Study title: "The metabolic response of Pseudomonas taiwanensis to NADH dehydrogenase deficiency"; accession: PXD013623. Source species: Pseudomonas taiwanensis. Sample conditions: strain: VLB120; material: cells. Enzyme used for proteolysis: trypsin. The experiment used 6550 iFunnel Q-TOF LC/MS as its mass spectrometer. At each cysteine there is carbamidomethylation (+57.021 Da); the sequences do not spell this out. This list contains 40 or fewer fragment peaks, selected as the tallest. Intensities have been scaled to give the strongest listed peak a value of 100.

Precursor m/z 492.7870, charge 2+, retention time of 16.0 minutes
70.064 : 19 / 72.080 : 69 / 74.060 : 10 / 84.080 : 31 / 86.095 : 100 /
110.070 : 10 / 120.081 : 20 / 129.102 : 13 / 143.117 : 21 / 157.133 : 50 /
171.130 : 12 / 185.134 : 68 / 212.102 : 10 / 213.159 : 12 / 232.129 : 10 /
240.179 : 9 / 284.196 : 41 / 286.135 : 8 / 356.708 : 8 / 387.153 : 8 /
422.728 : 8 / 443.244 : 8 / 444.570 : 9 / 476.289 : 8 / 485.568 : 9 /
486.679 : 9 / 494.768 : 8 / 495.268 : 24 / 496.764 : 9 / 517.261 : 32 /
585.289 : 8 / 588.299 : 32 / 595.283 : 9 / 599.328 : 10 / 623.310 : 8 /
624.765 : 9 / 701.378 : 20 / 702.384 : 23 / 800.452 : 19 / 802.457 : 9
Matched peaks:
m/z 517.26: y5
m/z 588.30: y6
m/z 701.38: y7
m/z 800.45: y8
m/z 284.20: b3
m/z 129.10: y1-H2O
m/z 157.13: a2
m/z 213.16: int(LV)
m/z 70.06: imm(P)
m/z 72.08: imm(V)
m/z 84.08: imm(K-NH3)
m/z 86.10: imm(L/I)
Best match: ALVIAPADSK
Match confidence: 0.90
PTMs: none
Elemental formula: C44H77N11O14
Calculated mass: 983.5651 Da
Matched intensity: 55%
Bonds covered: 4 of 9
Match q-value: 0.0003
Neutral mass: 983.559 Da
Order not shown by the fragments: A1-L2, P6-K10